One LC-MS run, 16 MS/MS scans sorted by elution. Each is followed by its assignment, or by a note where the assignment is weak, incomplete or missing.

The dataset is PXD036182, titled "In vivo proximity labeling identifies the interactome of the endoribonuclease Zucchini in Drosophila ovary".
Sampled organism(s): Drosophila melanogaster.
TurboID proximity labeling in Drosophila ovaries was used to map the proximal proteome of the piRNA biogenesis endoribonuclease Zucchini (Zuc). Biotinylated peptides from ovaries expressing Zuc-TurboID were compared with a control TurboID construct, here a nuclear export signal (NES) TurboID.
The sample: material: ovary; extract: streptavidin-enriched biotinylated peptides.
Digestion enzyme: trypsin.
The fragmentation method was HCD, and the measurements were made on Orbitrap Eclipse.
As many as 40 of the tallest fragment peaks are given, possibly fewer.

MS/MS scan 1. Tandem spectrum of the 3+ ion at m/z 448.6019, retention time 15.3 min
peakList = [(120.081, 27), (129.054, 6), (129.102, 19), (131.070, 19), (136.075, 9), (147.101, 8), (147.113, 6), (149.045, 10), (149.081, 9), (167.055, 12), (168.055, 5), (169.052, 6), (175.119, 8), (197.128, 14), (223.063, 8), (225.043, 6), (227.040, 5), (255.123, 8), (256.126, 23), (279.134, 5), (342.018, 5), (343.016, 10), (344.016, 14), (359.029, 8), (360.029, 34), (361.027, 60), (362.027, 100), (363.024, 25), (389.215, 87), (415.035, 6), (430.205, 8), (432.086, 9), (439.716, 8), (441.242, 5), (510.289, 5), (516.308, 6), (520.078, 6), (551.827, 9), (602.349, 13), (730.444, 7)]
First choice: QIASTLKTSLGPK
Certainty: 0.90
Calculated mass: 1342.7820 Da
Explained intensity: 9%
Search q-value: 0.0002
What each peak is: {"y1-H2O": 129.102, "y1": 147.113, "y10²⁺": 516.308, "y11²⁺": 551.827, "y6": 602.349, "y7": 730.444}

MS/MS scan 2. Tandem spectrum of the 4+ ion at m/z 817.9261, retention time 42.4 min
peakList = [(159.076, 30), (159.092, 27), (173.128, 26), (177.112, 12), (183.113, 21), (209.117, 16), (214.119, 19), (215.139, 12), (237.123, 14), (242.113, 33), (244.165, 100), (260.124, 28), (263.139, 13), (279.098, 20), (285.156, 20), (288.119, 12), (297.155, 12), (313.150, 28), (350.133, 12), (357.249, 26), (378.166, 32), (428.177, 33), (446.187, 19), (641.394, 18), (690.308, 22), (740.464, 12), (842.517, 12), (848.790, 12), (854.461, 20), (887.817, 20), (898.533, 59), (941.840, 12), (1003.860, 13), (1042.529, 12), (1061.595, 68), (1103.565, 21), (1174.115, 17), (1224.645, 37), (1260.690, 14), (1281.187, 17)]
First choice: TGTADYVITGSWSAKAAKEAAQYGTVNAVLPK
Certainty: 0.90
Calculated mass: 3267.6776 Da
Explained intensity: 81%
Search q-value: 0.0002
Species: Drosophila melanogaster
What each peak is: {"b2": 159.076, "imm(W)": 159.092, "internal VN": 214.119, "internal IT": 215.139, "b3-H2O": 242.113, "y2": 244.165, "b3": 260.124, "internal YV": 263.139, "internal DY": 279.098, "internal VNA": 285.156, "internal TAD": 288.119, "b4-H2O": 313.150, "internal ADY": 350.133, "y3": 357.249, "internal DYV": 378.166, "b5-H2O": 428.177, "b5": 446.187, "y6": 641.394, "b7-H2O": 690.308, "y7": 740.464, "y25³⁺": 854.461, "y9": 898.533, "y27³⁺": 941.840, "y29³⁺": 1003.860, "y10": 1061.595, "y23²⁺": 1174.115, "y24²⁺": 1224.645, "y12": 1260.690, "y25²⁺": 1281.187}

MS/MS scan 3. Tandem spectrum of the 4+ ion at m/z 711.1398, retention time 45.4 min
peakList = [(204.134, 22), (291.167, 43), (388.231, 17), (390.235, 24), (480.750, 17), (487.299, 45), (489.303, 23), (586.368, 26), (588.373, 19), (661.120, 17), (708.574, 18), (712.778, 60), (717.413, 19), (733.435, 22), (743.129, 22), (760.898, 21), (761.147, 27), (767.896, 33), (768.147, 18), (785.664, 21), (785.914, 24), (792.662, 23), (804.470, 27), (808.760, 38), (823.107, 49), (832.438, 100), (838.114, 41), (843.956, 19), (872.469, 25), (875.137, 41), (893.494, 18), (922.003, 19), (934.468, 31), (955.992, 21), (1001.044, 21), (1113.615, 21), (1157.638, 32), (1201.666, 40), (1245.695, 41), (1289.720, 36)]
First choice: NSHGSEVTTSQLQARTLVKAFVVAAAR
Certainty: 0.60
What each peak is: {"y4": 388.231, "y5": 487.299, "y6": 586.368, "y7": 733.435, "y8": 804.470}

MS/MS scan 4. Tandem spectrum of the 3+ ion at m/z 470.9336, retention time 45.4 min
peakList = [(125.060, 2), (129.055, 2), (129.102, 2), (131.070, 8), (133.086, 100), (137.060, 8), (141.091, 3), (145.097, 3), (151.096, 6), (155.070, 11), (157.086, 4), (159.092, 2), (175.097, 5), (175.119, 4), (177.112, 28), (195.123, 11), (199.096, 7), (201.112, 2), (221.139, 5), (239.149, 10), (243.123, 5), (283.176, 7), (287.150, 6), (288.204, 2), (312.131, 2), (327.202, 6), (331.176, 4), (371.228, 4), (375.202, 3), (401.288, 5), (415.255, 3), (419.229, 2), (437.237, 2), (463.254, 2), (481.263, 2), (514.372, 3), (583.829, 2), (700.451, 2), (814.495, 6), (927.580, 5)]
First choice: ATSSHLNWLIIR
Certainty: 0.90
Calculated mass: 1409.7779 Da
Explained intensity: 11%
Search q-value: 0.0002
What each peak is: {"a2": 145.097, "imm(W)": 159.092, "y1": 175.119, "y2": 288.204, "y3": 401.288, "y4": 514.372, "y5": 700.451, "y6": 814.495, "y7": 927.580}

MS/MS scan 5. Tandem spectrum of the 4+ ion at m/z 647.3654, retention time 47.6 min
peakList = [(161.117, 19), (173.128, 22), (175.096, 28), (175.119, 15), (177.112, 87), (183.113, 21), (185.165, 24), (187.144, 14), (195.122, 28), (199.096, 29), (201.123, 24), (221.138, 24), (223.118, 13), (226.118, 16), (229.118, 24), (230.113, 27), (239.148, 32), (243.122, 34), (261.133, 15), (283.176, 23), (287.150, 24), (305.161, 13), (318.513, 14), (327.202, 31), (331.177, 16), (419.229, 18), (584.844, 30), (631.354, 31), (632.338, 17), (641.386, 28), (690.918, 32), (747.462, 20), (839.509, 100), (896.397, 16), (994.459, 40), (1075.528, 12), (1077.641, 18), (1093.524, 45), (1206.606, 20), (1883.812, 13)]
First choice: DSAQGIHADVVLVISNKPGVLGLQR
Certainty: 0.90
Calculated mass: 2585.4289 Da
Explained intensity: 36%
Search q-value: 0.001
Species: Drosophila melanogaster
What each peak is: {"y1": 175.119, "internal KPG": 283.176, "internal GVLG": 327.202, "y11²⁺": 584.844, "y12²⁺": 641.386, "y13²⁺": 690.918, "y14²⁺": 747.462, "y8": 839.509, "b10": 994.459, "b11": 1093.524, "b12": 1206.606}

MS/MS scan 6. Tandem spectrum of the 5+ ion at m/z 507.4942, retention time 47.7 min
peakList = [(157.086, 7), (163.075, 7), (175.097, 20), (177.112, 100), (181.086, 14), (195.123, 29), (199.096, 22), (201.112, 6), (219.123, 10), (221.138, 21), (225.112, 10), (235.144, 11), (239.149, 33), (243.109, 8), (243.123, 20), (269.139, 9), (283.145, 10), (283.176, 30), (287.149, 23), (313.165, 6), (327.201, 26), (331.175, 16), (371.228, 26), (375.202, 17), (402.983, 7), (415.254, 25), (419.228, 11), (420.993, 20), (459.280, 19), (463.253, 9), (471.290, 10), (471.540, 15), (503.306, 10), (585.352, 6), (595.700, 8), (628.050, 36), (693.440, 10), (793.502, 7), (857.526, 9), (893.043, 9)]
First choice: NQFYVPAEAKLAFVVRIRGINK
Certainty: 0.60
What each peak is: {"b2": 243.109, "y16³⁺": 595.700, "y17³⁺": 628.050, "y12²⁺": 693.440, "y15²⁺": 857.526, "y16²⁺": 893.043}

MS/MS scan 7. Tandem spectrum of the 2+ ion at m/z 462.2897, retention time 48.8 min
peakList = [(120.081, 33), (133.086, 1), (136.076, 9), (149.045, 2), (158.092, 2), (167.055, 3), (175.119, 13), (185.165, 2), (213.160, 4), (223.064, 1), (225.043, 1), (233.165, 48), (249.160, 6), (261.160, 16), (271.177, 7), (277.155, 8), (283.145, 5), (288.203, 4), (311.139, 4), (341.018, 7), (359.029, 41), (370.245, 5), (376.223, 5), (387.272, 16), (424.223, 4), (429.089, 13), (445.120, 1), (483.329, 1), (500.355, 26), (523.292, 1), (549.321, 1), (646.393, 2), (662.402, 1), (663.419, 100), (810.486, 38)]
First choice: IFYIVIR
Certainty: 0.99
Calculated mass: 922.5640 Da
Explained intensity: 83%
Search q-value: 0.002
What each peak is: {"imm(F)": 120.081, "imm(Y)": 136.076, "y1-NH3": 158.092, "y1": 175.119, "internal IV-CO": 185.165, "internal IV": 213.160, "a2": 233.165, "internal YI-CO": 249.160, "b2": 261.160, "y2-NH3": 271.177, "internal YI": 277.155, "internal FY-CO": 283.145, "y2": 288.203, "internal FY": 311.139, "y3-NH3": 370.245, "internal YIV": 376.223, "y3": 387.272, "b3": 424.223, "y4-NH3": 483.329, "y4": 500.355, "internal FYIV": 523.292, "y5-NH3": 646.393, "y5": 663.419, "y6": 810.486}

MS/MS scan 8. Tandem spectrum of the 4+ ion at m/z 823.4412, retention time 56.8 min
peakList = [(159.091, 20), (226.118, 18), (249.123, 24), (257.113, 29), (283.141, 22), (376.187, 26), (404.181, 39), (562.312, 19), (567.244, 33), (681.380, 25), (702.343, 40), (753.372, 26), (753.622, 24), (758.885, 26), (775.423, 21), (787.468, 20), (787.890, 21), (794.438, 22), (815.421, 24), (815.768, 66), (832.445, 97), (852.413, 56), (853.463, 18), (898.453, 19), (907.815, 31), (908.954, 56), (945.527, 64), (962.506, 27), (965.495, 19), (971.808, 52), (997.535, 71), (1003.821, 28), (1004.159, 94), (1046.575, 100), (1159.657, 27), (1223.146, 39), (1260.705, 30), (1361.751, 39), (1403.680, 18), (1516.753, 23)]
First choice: GDKPTTIVREFTDNELITTLTIGNVKC[Carbamidomethyl]VR
Certainty: 0.90
Calculated mass: 3289.7340 Da
Explained intensity: 51%
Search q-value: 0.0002
Species: Drosophila melanogaster
What each peak is: {"internal FT": 249.123, "b3-H2O": 283.141, "y4": 562.312, "y12²⁺": 681.380, "y6": 775.423, "b14²⁺": 787.890, "b8-H2O": 794.438, "y7-NH3": 815.421, "y7": 832.445, "b15²⁺": 852.413, "b16²⁺": 908.954, "y8": 945.527, "b17²⁺": 965.495, "y26³⁺": 997.535, "y9": 1046.575, "y10": 1159.657, "y11": 1260.705, "y12": 1361.751}

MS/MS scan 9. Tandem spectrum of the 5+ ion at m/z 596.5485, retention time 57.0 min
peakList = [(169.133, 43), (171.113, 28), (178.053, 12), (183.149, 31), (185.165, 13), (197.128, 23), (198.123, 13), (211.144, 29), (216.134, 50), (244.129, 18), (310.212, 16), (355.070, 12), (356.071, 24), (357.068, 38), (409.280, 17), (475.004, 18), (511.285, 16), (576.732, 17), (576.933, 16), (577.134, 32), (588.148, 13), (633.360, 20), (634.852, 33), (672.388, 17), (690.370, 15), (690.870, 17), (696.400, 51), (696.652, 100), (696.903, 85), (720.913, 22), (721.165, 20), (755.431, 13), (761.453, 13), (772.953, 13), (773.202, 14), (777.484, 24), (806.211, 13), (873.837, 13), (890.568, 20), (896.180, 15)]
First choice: VPPPIHQFSQTLDKTTAVKLFKLLEK
Certainty: 0.60
What each peak is: {"a2": 169.133, "b2": 197.128, "y25⁵⁺": 576.732, "y25⁵⁺ M+1": 576.933, "y25⁵⁺ M+2": 577.134, "y6": 777.484, "y7": 890.568}

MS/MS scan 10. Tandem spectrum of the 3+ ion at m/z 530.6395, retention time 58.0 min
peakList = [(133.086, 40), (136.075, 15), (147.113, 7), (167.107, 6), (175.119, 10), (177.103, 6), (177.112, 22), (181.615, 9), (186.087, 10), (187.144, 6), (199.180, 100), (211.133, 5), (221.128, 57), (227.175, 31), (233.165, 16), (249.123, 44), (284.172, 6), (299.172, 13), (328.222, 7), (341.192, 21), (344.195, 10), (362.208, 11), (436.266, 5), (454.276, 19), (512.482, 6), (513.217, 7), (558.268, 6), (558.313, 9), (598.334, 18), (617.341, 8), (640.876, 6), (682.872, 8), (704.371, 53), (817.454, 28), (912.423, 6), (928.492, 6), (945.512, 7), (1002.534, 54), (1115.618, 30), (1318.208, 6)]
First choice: LITFLGQISYLGHK
Certainty: 0.99
Calculated mass: 1588.8977 Da
Explained intensity: 75%
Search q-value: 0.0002
Species: Drosophila melanogaster
What each peak is: {"imm(Y)": 136.075, "y1": 147.113, "internal GQ": 186.087, "a2": 199.180, "internal TF-CO": 221.128, "b2": 227.175, "internal TF": 249.123, "y2": 284.172, "internal LGQ": 299.172, "b3": 328.222, "y3": 341.192, "internal ITF-H2O": 344.195, "internal ITF": 362.208, "y4-H2O": 436.266, "y4": 454.276, "y10²⁺": 558.313, "y5": 617.341, "y6": 704.371, "y7": 817.454, "y8-NH3": 928.492, "y8": 945.512, "y9": 1002.534, "y10": 1115.618}

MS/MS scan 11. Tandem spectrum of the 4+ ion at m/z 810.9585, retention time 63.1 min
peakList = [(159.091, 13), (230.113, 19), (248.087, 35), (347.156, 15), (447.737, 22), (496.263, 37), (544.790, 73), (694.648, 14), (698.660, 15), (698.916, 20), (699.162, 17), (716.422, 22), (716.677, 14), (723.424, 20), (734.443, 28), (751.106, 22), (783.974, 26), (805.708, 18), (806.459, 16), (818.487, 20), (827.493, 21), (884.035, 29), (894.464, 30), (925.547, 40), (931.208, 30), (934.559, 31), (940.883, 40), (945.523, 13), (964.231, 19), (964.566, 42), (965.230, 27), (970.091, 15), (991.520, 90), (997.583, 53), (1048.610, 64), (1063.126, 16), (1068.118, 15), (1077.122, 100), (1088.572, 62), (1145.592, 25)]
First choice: RVLGFVLLRGENIVSLTVEGPPPPEEGLPR
Certainty: 0.90
Calculated mass: 3239.8030 Da
Explained intensity: 59%
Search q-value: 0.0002
Species: Drosophila melanogaster
What each peak is: {"y8²⁺": 447.737, "y9²⁺": 496.263, "y10²⁺": 544.790, "b13²⁺": 734.443, "b14²⁺": 783.974, "precursor-H2O⁴⁺": 806.459, "b15-H2O²⁺": 818.487, "b15²⁺": 827.493, "b16²⁺": 884.035, "y8": 894.464, "b17-H2O²⁺": 925.547, "b17²⁺": 934.559, "y9": 991.520, "b19²⁺": 1048.610, "b20-H2O²⁺": 1068.118, "b20²⁺": 1077.122, "y10": 1088.572, "y11": 1145.592}

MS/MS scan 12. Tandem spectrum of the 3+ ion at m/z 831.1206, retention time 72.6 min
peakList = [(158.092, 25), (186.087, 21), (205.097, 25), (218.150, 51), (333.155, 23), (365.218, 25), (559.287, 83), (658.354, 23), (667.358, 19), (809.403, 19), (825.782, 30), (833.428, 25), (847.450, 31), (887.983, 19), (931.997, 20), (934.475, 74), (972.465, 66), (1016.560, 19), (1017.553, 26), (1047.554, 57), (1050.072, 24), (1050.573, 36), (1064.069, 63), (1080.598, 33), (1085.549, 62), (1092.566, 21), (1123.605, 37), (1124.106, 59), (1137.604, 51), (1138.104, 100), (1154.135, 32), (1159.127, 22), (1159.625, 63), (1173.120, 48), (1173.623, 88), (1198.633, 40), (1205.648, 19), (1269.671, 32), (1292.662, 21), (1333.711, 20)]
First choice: NAFAELRITFEALAARSPPAFAK
Certainty: 0.90
Calculated mass: 2490.3383 Da
Explained intensity: 36%
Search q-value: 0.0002
Species: Drosophila melanogaster
What each peak is: {"a2": 158.092, "b2": 186.087, "y2": 218.150, "b3": 333.155, "y3": 365.218, "b16²⁺": 887.983, "b9": 1016.560, "b20²⁺": 1064.069, "b21²⁺": 1137.604, "b21²⁺ M+1": 1138.104, "b22²⁺": 1173.120, "b22²⁺ M+1": 1173.623, "b11": 1292.662}
Probable co-eluting peptide: IATDTSLRYAIQLITTANLVC[Carbamidomethyl]R/3 at m/z 831.79, with y7 833.428, y8 934.475, y9 1047.554, b10 1092.566, b11 1205.648, b12 1333.711

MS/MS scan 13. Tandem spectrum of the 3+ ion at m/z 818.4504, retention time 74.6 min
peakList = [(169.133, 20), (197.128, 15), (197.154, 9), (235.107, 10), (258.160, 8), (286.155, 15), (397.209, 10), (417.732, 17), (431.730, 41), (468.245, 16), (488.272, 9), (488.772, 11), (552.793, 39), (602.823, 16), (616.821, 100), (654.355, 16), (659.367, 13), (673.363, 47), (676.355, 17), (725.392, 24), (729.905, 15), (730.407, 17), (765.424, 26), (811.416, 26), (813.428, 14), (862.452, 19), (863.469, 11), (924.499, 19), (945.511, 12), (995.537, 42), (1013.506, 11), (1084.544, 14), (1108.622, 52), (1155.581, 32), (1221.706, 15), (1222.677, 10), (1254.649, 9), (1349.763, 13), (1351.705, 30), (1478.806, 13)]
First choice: ARPSIEAHLEQILAITIEASYK
Certainty: 0.99
Calculated mass: 2452.3326 Da
Explained intensity: 67%
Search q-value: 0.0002
What each peak is: {"y3": 397.209, "b8²⁺": 431.730, "y4": 468.245, "b9²⁺": 488.272, "b9²⁺ M+1": 488.772, "b10²⁺": 552.793, "b11²⁺": 616.821, "b6": 654.355, "b12²⁺": 673.363, "b7": 725.392, "b13²⁺": 729.905, "b13²⁺ M+1": 730.407, "b14²⁺": 765.424, "y7": 811.416, "b8": 862.452, "y8": 924.499, "y9": 995.537, "y10": 1108.622, "y11": 1221.706, "y12": 1349.763, "y13": 1478.806}
Probable co-eluting peptide: VWPVAAEAYFWLGK/2 at m/z 818.93, with b2 286.155, y6 813.428, y8 1013.506, y9 1084.544, y10 1155.581, y11 1254.649, y12 1351.705

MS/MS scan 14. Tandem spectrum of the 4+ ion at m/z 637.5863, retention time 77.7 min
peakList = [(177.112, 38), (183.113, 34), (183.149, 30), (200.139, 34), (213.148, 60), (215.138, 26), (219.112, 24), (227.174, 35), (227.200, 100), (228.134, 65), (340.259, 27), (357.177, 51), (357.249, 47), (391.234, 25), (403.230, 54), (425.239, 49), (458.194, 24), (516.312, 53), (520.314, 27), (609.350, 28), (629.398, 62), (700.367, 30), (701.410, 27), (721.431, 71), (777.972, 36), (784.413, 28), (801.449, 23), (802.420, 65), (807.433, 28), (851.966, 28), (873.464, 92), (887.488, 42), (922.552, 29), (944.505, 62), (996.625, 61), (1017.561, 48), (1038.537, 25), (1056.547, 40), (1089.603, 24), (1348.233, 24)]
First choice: EAAFRNIKTVAEC[Carbamidomethyl]LADELINAAK
Certainty: 0.90
Calculated mass: 2546.3163 Da
Explained intensity: 27%
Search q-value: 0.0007
Species: Drosophila melanogaster
What each peak is: {"y2-H2O": 200.139, "y4": 403.230, "y5": 516.312, "y6": 629.398, "b7-H2O": 784.413, "b7": 802.420, "y8": 873.464, "y9": 944.505}

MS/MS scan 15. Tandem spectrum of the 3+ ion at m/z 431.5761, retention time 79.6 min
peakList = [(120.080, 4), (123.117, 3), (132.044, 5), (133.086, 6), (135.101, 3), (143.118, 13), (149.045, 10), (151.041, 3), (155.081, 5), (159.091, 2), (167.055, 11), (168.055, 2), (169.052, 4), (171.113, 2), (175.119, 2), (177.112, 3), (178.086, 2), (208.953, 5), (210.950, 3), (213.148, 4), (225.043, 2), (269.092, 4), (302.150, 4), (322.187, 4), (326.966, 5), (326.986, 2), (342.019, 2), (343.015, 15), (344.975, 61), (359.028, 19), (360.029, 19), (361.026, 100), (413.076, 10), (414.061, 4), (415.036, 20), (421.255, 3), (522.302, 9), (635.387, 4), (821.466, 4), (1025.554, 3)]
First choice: GIPGFWLTVFR
Certainty: 0.90
Calculated mass: 1291.7077 Da
Explained intensity: 13%
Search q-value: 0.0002
Species: Drosophila melanogaster
What each peak is: {"imm(F)": 120.080, "a2": 143.118, "imm(W)": 159.091, "b2": 171.113, "y1": 175.119, "y2": 322.187, "y3": 421.255, "y4": 522.302, "y5": 635.387, "y6": 821.466, "y8": 1025.554}

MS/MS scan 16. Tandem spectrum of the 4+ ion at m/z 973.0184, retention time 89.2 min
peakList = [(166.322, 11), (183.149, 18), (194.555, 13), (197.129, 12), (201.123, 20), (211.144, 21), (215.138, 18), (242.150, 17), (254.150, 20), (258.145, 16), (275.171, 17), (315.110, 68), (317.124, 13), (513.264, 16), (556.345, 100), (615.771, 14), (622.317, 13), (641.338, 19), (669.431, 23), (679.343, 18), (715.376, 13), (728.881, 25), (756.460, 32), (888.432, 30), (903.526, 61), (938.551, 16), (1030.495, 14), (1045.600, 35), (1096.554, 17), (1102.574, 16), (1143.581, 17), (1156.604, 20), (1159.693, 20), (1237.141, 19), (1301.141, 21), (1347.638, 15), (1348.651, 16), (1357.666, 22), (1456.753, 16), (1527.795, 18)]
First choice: VEQQRPTLSGFGGVASEGC[Carbamidomethyl]VLLTSSGLLAAFSLPAIQK
Certainty: 0.90
Calculated mass: 3888.0455 Da
Explained intensity: 65%
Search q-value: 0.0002
Species: Drosophila melanogaster
What each peak is: {"internal LP-CO": 183.149, "internal TL-H2O": 197.129, "a2": 201.123, "internal LP": 211.144, "internal TL": 215.138, "internal IQ": 242.150, "y2-NH3": 258.145, "y2": 275.171, "y5": 556.345, "b11²⁺": 622.317, "b5": 641.338, "y6": 669.431, "b13²⁺": 679.343, "b14²⁺": 728.881, "y7": 756.460, "y8": 903.526, "b20²⁺": 1030.495, "y10": 1045.600, "b10": 1096.554, "b22²⁺": 1143.581, "b26-NH3²⁺": 1301.141, "b13": 1357.666, "b14": 1456.753, "b15": 1527.795}